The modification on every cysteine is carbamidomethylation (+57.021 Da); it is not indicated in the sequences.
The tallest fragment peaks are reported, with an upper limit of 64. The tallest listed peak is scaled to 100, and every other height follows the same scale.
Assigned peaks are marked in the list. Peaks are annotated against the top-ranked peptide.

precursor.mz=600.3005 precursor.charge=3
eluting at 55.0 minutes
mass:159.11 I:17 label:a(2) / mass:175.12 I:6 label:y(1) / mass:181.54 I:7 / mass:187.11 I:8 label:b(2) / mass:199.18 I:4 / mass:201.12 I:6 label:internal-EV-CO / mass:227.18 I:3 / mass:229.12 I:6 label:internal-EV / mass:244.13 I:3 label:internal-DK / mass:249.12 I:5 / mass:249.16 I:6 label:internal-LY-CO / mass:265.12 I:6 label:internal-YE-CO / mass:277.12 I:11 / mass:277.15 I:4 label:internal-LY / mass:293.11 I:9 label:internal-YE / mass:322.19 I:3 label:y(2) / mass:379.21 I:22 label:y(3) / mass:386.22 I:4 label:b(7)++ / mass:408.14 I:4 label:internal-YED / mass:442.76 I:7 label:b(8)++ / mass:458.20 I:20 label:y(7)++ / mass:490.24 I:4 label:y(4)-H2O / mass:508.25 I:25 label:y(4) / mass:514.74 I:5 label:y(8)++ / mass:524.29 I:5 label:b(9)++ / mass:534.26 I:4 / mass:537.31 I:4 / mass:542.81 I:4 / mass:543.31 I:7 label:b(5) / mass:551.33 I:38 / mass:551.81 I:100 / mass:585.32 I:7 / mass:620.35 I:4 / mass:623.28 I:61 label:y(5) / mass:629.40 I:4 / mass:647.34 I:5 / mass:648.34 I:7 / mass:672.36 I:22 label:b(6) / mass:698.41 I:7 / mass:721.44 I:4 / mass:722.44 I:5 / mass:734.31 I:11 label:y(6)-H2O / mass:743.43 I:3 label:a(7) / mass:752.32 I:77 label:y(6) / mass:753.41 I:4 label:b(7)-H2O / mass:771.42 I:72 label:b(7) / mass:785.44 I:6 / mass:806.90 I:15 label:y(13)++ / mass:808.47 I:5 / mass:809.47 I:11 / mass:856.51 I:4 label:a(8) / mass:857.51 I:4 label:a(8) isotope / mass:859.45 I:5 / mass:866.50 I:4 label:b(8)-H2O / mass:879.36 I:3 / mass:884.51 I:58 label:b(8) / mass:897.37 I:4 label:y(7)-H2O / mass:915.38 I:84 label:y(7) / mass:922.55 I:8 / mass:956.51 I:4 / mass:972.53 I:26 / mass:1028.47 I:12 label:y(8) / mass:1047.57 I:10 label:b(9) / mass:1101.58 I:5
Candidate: SVDKIEVLYEDEGFR 0.99
Mods: none
Theoretical neutral mass: 1797.8785 Da
Explained intensity: 68%
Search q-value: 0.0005
Protein match: 26S proteasome non-ATPase regulatory subunit 1 (PSMD1, Q99460)
Measured neutral mass: 1797.880 Da
Stretches of unproven order: S1-V2, D3-I5

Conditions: The biological material was derived from Homo sapiens. Sample conditions: treatment: in situ SDA crosslinking with UV; fraction: SEC fraction 10. Cleaved with trypsin. MS/MS acquired on Orbitrap Eclipse.